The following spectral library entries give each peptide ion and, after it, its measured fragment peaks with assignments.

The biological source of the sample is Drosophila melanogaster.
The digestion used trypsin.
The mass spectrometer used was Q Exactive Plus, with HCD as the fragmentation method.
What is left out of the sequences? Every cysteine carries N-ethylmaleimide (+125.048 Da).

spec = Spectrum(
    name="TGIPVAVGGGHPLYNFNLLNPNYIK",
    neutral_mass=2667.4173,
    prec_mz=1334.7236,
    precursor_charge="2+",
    ms2=[(634.3565,100,"y_5"),(1199.1409,80,"y_22^2"),(1722.9241,80,"y_14"),(946.5110,64,"b_11"),(2035.0765,48,"b_20"),(748.3998,39,"y_6"),(2031.0491,37,"y_18"),(1921.0392,31,"b_19"),(1326.2103,26,"precursor-NH3^2"),(375.1667,22,"int(PNY)"),(918.5168,19,"a_11"),(638.3881,18,"b_7"),(539.3196,17,"b_6"),(268.1658,16,"int(GIP)"),(675.3578,16),(1349.7242,16,"y_11"),(1319.7150,14,"b_14"),(861.4827,14,"y_7"),(1101.0797,14,"y_20^2"),(1016.0259,13,"y_18^2"),(1512.7876,12,"y_12"),(212.1032,11,"int(NP)"),(423.2607,11,"y_3"),(1156.6494,11,"b_13"),(1325.7133,11,"precursor-H2O^2"),(1974.0275,11,"y_17"),(1763.9287,11),(367.2350,11,"int(GIPV)"),(1859.9801,10,"y_15"),(1065.5626,10,"y_19^2"),(525.3051,10),(610.3917,10,"a_7"),(2130.1257,10,"y_19"),(1807.9536,9,"b_18"),(488.2508,9,"int(PLYN)"),(1190.6337,9,"y_22-NH3^2"),(197.1286,9,"int(PV)"),(1389.6943,8),(647.3623,8),(974.5713,7,"y_8")]
)
Reliability: 90%

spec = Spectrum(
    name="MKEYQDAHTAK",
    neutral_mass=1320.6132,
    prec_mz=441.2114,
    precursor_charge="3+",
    ms2=[(129.1025,100,"y_1-H2O"),(128.0947,38),(560.6983,33),(97.1694,25),(104.0534,24,"imm(M)"),(595.7943,24,"y_10^2"),(147.1130,24,"y_1"),(528.6970,21),(175.1190,19),(156.0894,19),(130.0863,16,"y_1-NH3"),(264.1505,15,"y_5^2"),(110.0717,14,"imm(H)"),(136.0757,14,"imm(Y)"),(173.1287,14),(265.1180,12),(377.1838,12,"y_7-NH3^2"),(431.6936,11),(642.3214,10,"y_6"),(218.1502,10,"y_2"),(522.7442,10,"y_9-H2O^2"),(744.5258,10),(101.0715,9,"imm(Q)"),(397.5325,9,"y_10^3"),(654.3041,9),(391.8569,9),(112.0874,8),(244.1655,8),(783.3449,8),(551.6890,8),(346.8969,8),(245.0954,7),(353.4676,7),(319.1978,7,"y_3"),(514.2304,7),(513.7370,7),(228.6323,6,"y_4^2"),(255.1451,6,"y_5-H2O^2"),(414.4711,6),(467.2275,6,"y_8^2")]
)
Reliability: 99%